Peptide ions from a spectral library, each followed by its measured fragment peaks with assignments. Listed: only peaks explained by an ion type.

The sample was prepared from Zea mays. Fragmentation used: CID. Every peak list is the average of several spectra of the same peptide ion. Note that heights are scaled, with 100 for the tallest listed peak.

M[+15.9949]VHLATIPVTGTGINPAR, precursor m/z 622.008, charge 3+
BEGIN PEAKS
343.201 : 12.0 <y3+>
384.163 : 11.5 <b3+>
440.233 : 9.0 <b8++>
457.243 : 23.0 <y4+>
497.246 : 11.4 <b4+>
532.786 : 16.3 <y11-H2O++>
540.285 : 6.6 <a5+>
541.792 : 22.2 <y11++>
568.282 : 21.0 <b5+>
570.326 : 16.8 <y5+>
627.348 : 53.5 <y6+>
651.318 : 36.7 <b6-H2O+>
669.329 : 55.6 <b6+>
718.412 : 5.7 <b7-CH4SO+>
728.396 : 28.2 <y7+>
754.414 : 9.5 <a7+>
764.401 : 76.3 <b7-H2O+>
782.411 : 100.0 <b7+>
785.414 : 81.3 <y8+>
868.451 : 30.3 <y9-H2O+>
886.461 : 93.8 <y9+>
967.513 : 7.7 <y10-H2O+>
978.529 : 17.1 <b9+>
985.530 : 16.4 <y10+>
1064.567 : 8.2 <y11-H2O+>
1082.582 : 11.2 <y11+>
END PEAKS
Confidence: confident, 99%

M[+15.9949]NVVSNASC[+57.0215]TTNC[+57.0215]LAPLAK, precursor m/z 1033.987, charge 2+
BEGIN PEAKS
262.080 : 13.8 <b2+>
361.147 : 50.0 <b3+>
428.279 : 100.0 <y4+>
460.215 : 49.6 <b4+>
499.316 : 35.2 <y5+>
547.245 : 15.2 <b5+>
612.401 : 8.5 <y6+>
661.286 : 11.6 <b6+>
715.299 : 13.0 <b7-NH3+>
732.323 : 41.0 <b7+>
772.430 : 14.5 <y7+>
819.355 : 15.3 <b8+>
886.469 : 12.2 <y8+>
979.379 : 8.0 <b9+>
987.519 : 9.7 <y9+>
988.516 : 9.7 <y9+ M+1>
1001.971 : 9.3 <prec-CH4SO++>
1002.477 : 13.0 <prec-CH4SO++ M+1>
1024.962 : 10.2 <prec-H2O++>
1025.463 : 35.0 <prec-NH3++>
1088.561 : 12.3 <y10+>
1248.589 : 9.4 <y11+>
1249.595 : 11.0 <y11+ M+1>
1335.624 : 12.2 <y12+>
1406.661 : 8.4 <y13+>
END PEAKS
Confidence: confident, 99%

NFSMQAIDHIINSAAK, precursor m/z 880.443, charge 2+
BEGIN PEAKS
234.120 : 24.9 <a2+>
262.114 : 37.2 <b2+>
331.134 : 41.8 <b3-H2O+>
349.144 : 40.5 <b3+>
376.212 : 27.2 <y4+>
428.243 : 65.7 <internal IINS>
462.172 : 35.9 <b4-H2O+>
490.254 : 54.6 <y5+>
603.338 : 59.8 <y6+>
608.241 : 33.6 <b5+>
640.842 : 20.6 <y12++>
661.266 : 16.5 <b6-H2O+>
662.252 : 28.0 <b6-NH3+>
679.275 : 62.4 <b6+>
706.360 : 45.5 <y13++>
716.419 : 39.0 <y7+>
749.876 : 82.7 <y14++>
792.361 : 25.3 <b7+>
823.408 : 35.0 <y15++>
853.478 : 61.1 <y8+>
871.425 : 43.8 <prec-H2O++>
871.920 : 98.2 <prec-NH3++>
907.388 : 14.2 <b8+>
968.503 : 100.0 <y9+>
1044.442 : 21.2 <b9+>
1081.585 : 62.3 <y10+>
1152.622 : 66.4 <y11+>
1157.529 : 21.2 <b10+>
1270.607 : 19.3 <b11+>
1280.683 : 33.5 <y12+>
END PEAKS
Confidence: confident, 99%